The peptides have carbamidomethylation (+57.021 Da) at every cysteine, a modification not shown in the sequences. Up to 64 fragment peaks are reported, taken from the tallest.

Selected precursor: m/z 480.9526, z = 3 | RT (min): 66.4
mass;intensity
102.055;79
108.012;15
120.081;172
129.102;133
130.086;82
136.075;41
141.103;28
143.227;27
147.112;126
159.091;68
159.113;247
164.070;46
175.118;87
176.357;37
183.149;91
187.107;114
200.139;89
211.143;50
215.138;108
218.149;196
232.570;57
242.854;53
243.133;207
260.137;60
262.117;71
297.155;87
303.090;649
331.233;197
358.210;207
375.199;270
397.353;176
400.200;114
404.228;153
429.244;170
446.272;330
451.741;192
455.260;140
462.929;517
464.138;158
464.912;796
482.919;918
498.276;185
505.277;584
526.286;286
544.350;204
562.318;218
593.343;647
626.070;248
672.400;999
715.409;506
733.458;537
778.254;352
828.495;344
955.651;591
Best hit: SVLELAGVQNVLAK 99%
Mods: none | Elemental formula: C64H113N17O20 | Calculated mass: 1439.8348 Da | Matched intensity: 23% | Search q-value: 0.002 | Neutral mass: 1439.836 Da
Explained peaks:
- 147.11: y1
- 218.15: y2
- 331.23: y3
- 544.35: y5
- 672.40: y6
- 828.50: y8
- 187.11: b2
- 129.10: y1-H2O
- 130.09: y1-NH3
- 200.14: y2-H2O
- 159.11: a2
- 455.26: int. QNVL
- 102.06: immonium E
Likely interfering peptide: KFLGFEPITWAK, charge 3, m/z 479.60; its peaks: y3 404.23, b4 446.27, y4 505.28, b5 593.34, y6 715.41

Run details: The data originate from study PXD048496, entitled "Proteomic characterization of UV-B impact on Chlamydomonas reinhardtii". The material is from Chlamydomonas reinhardtii. Sample conditions: material: cells, membrane-enriched pellet; treatment: UV-B; time: 16 h; medium: High Salt Medium. Proteolytic enzyme: trypsin. Instrument = Q Exactive HF.